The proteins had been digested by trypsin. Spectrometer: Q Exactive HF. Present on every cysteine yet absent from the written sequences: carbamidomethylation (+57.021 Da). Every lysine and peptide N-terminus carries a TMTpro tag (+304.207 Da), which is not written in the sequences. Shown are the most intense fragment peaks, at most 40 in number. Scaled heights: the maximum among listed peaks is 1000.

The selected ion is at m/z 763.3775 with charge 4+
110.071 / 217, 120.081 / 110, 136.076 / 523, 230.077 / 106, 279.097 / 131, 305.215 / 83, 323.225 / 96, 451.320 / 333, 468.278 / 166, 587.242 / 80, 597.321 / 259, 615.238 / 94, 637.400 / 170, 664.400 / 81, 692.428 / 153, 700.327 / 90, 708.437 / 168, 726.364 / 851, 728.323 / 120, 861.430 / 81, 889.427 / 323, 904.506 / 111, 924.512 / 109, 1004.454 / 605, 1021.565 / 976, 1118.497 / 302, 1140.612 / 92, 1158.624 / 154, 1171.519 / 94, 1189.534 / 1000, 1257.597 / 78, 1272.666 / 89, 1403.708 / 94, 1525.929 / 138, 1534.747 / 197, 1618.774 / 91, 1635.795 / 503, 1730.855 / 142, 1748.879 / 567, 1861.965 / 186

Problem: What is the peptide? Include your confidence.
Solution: YEEYDNAIITMMNHPTDAWK
Estimated probability: 99%

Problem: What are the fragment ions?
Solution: 1189.534 -> b7, 1021.565 -> y6, 726.364 -> b3, 1004.454 -> b5, 1748.879 -> y12, 136.076 -> imm. Y, 1635.795 -> y11, 451.320 -> y1, 889.427 -> b4, 1118.497 -> b6, 597.321 -> b2, 110.071 -> imm. H, 1534.747 -> y10, 1861.965 -> y13, 637.400 -> y2, 708.437 -> y3, 468.278 -> b1, 1158.624 -> y7, 1730.855 -> y12-H2O, 279.097 -> internal-YD, 924.512 -> y5, 230.077 -> internal-DN, 1403.708 -> y9, 1171.519 -> b7-H2O, 1140.612 -> y7-H2O, 1618.774 -> y11-NH3, 1272.666 -> y8, 305.215 -> cleaved tag, 861.430 -> a4

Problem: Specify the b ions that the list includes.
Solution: b1, b2, b3, b4, b5, b6 and b7.